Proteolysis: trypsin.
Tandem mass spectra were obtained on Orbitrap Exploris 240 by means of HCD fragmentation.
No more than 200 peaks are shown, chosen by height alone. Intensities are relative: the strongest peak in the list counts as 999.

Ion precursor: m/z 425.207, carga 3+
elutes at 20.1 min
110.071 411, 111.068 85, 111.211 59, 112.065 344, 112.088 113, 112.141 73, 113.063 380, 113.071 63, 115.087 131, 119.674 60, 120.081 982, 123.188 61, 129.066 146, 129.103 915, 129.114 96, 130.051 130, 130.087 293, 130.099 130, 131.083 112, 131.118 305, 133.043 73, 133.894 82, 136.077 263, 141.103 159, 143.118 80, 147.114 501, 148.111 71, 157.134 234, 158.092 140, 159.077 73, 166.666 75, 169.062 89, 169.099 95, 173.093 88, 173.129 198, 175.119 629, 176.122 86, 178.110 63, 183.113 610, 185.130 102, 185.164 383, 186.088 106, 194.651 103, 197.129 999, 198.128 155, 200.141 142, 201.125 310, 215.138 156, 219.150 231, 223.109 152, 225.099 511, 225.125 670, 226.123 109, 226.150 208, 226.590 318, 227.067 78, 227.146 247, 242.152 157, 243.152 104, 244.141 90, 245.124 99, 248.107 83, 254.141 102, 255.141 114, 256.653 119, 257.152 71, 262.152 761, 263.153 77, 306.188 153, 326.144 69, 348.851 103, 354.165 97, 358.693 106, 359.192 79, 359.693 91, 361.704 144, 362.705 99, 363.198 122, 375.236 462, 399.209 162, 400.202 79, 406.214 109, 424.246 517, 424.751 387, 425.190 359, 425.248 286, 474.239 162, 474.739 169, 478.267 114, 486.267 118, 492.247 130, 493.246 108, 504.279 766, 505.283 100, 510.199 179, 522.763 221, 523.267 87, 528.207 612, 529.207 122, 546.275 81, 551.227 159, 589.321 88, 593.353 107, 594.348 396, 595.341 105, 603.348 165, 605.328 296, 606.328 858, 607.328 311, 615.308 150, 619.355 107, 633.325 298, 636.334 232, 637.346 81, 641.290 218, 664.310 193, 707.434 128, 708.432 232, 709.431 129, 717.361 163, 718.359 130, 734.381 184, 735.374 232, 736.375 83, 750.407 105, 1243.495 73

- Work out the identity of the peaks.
  175.119 y1 +R, 262.152 y2 +S, 375.236 y3 +I, 504.279 y4 +E, 633.325 y5 +E, 474.739 y8²⁺ +SDL, 225.099 b2 +SH, 326.144 b3 +T, 528.207 b5 +SD, 641.290 b6 +L, 158.092 y1-NH3, 244.141 y2-H2O, 245.124 y2-NH3, 486.267 y4-H2O, 615.308 y5-H2O, 510.199 b5-H2O, 110.071 immonium H, 112.088 immonium R-NH3, 129.114 immonium R, 176.122 y1+i, 263.153 y2+i, 505.283 y4+i, 529.207 b5+i

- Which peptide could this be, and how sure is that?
  SHTSDLEEISR
Confidence: high

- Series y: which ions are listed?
  y1, y2, y3, y4, y5 and y8.